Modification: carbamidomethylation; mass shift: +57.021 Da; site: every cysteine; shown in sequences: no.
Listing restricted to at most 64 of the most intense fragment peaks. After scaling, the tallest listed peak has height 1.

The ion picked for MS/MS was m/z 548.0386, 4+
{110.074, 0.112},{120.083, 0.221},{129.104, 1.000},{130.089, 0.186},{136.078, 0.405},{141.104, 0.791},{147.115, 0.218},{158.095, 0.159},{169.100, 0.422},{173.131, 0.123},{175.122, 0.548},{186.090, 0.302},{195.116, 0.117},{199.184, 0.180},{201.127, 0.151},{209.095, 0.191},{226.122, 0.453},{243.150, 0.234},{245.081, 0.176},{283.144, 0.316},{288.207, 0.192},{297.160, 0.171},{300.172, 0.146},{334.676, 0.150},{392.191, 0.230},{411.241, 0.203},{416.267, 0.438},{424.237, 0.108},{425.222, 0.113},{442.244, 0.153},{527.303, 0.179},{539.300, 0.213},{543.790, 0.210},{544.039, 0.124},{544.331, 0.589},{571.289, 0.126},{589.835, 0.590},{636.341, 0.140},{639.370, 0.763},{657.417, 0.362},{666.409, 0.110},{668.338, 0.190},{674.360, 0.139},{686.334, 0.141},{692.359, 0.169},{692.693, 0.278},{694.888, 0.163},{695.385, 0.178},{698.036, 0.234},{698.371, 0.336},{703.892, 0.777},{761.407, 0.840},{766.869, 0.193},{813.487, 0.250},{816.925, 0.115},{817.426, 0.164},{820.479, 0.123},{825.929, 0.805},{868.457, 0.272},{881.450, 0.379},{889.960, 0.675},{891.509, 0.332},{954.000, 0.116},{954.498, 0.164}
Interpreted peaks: 136.078: imm. Y, 141.104: a2, 158.095: y1-NH3, 169.100: b2, 175.122: y1, 186.090: internal AN, 243.150: internal NK, 245.081: internal ED, 283.144: b3, 288.207: y2, 334.676: b6²⁺, 392.191: b7²⁺, 411.241: b4, 416.267: y3, 442.244: internal ANKQ, 527.303: y4-NH3, 539.300: b5, 543.790: parent-NH3⁴⁺, 544.039: parent-NH3⁴⁺ iso1, 544.331: y4, 589.835: y9²⁺, 636.341: y15³⁺, 639.370: y10²⁺, 657.417: y5, 674.360: y16³⁺, 694.888: y11-H2O²⁺, 695.385: y11-NH3²⁺, 698.036: y17³⁺, 698.371: y17³⁺ iso1, 703.892: y11²⁺, 761.407: y12²⁺, 766.869: b13²⁺, 816.925: y13-H2O²⁺, 817.426: y13-H2O²⁺ iso1, 820.479: y6, 825.929: y13²⁺, 881.450: y14-NH3²⁺, 889.960: y14²⁺, 891.509: y7, 954.000: y15²⁺, 954.498: y15²⁺ iso1
Proposed peptide: PANKQEDEVMRAYLQQLR - 99%
Modifications: none
Elemental formula: C93H153N29O30S
Monoisotopic mass: 2188.1059 Da
Matched intensity: 73%
Protein match: Actin-related protein 2/3 complex subunit 3 (ARPC3, O15145)
Order not fixed by the main ion series: M10-R11

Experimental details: Taxonomy: Homo sapiens. The peptides come from proteins digested with trypsin. Fragmentation used: HCD.